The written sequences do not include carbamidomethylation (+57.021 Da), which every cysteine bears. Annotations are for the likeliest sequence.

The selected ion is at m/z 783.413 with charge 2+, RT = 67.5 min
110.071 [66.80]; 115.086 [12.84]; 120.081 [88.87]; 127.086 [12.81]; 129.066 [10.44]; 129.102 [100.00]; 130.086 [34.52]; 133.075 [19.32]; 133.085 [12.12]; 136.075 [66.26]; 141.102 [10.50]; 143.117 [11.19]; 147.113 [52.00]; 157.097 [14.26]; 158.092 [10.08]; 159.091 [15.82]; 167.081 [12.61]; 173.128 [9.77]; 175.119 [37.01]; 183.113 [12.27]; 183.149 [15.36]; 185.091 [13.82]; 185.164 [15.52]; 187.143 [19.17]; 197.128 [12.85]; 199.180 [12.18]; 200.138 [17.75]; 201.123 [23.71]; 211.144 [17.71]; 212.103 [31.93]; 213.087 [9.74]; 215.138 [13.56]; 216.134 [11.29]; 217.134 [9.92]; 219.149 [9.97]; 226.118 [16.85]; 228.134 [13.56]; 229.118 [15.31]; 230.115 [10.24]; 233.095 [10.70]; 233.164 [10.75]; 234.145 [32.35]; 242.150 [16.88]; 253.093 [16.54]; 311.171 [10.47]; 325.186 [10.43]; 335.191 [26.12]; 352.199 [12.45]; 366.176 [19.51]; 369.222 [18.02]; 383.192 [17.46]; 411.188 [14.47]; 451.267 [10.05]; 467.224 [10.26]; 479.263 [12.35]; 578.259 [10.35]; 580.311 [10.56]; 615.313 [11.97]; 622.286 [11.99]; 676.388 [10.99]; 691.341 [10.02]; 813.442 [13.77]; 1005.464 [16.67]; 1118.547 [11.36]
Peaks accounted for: 147.113 y1 +K | 234.145 y2 +S | 335.191 y3 +T | 676.388 y6 +DLI | 813.442 y7 +H | 411.188 b4 | 1005.464 b9 | 1118.547 b10 +L | 129.102 y1-H2O | 130.086 y1-NH3 | 216.134 y2-H2O | 622.286 b6-H2O | 383.192 a4 | 352.199 int(TLH) | 366.176 int(LHD) | 467.224 int(TLHD) | 479.263 int(LHDL) | 110.071 Imm-H
What it could be:
- [Gln->pyro-Glu]-QDALQTLHDLITSK (0.99)
Modified residues: cyclisation to pyroglutamate on the N-terminus; Monoisotopic mass: 1564.8097 Da; Cleavages seen: 8 of 13

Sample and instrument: Proteolytic enzyme: trypsin. The technique used to fragment the peptides was HCD.